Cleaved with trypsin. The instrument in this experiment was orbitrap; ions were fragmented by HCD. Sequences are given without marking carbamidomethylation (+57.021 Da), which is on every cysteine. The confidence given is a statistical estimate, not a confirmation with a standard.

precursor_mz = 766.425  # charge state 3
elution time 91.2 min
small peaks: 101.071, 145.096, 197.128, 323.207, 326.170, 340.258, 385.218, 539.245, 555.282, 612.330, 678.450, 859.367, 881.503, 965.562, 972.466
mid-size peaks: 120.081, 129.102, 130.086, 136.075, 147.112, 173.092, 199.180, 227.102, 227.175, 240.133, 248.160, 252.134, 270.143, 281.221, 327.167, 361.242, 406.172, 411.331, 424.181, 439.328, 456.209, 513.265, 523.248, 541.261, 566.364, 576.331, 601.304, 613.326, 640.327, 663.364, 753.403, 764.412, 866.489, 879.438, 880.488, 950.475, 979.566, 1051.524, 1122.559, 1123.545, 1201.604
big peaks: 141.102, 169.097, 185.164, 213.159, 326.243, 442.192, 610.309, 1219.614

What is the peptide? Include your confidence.
VLLLPAASDVVPATADTSSQLTK, probability 99%

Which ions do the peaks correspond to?
147.11 (y1), 248.16 (y2), 361.24 (y3), 576.33 (y5), 663.36 (y6), 764.41 (y7), 879.44 (y8), 950.48 (y9), 1051.52 (y10), 1122.56 (y11), 1219.61 (y12), 610.31 (y12(2+)), 213.16 (b2), 326.24 (b3), 439.33 (b4), 678.45 (b7), 129.10 (y1-H2O), 130.09 (y1-NH3), 1201.60 (y12-H2O), 601.30 (y12-H2O(2+)), 185.16 (a2), 411.33 (a4), 141.10 (internal PA-CO), 145.10 (internal AT-CO), 169.10 (internal PA), 173.09 (internal AT), 197.13 (internal VP), 199.18 (internal LL-CO), 227.18 (internal LL), 240.13 (internal PAA), 252.13 (internal PAT-H2O), 270.14 (internal PAT), 327.17 (internal PAAS), 340.26 (internal LLL), 442.19 (internal PAASD), 456.21 (internal PATAD), 541.26 (internal PAASDV), 101.07 (imm. Q)

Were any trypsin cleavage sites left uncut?
Count: 0.

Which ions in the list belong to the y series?
y1, y2, y3, y5, y6, y7, y8, y9, y10, y11 and y12.

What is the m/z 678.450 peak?
m/z 678.450 is assigned as b7, that is, the first 7 residues (VLLLPAA), charge 1+.

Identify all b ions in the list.
b2, b3, b4 and b7.